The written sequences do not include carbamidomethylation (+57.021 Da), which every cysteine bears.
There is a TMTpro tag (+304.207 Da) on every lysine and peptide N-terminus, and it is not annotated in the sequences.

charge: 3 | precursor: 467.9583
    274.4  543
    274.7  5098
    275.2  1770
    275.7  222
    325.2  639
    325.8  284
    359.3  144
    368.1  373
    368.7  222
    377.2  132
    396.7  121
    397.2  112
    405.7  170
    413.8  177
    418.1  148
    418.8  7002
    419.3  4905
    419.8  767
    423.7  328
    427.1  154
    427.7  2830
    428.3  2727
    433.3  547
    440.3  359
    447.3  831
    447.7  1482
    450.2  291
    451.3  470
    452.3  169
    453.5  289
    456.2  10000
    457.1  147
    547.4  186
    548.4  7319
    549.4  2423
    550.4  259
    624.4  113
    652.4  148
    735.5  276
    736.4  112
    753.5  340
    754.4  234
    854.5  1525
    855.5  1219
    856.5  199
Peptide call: VFTTTPK
Conf.: firm
Explained intensity: 50%
Backbone bonds with an ion: 3 of 6
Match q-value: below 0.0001
Protein's organism: Streptomyces formicae
Residues the ladder does not order: V1-T4
Peak identities: 274.7 [y2^2], 325.2 [y3^2], 418.8 [b5-H2O^2], 427.7 [b5^2], 433.3 [y1-H2O], 451.3 [y1], 452.3 [y1 13C], 548.4 [y2], 549.4 [y2 13C], 735.5 [b4-H2O], 736.4 [b4-H2O 13C], 753.5 [b4], 854.5 [b5]

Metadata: Species of origin: Streptomyces formicae. Recorded for this sample: material: whole-cell biomass; medium: SFM agar; time: 5 days growth. Enzyme used for proteolysis: trypsin. Mass spectrometer: Orbitrap Eclipse. Fragmentation method: CID. Fragments were measured at unit resolution, so match them within 0.5 m/z.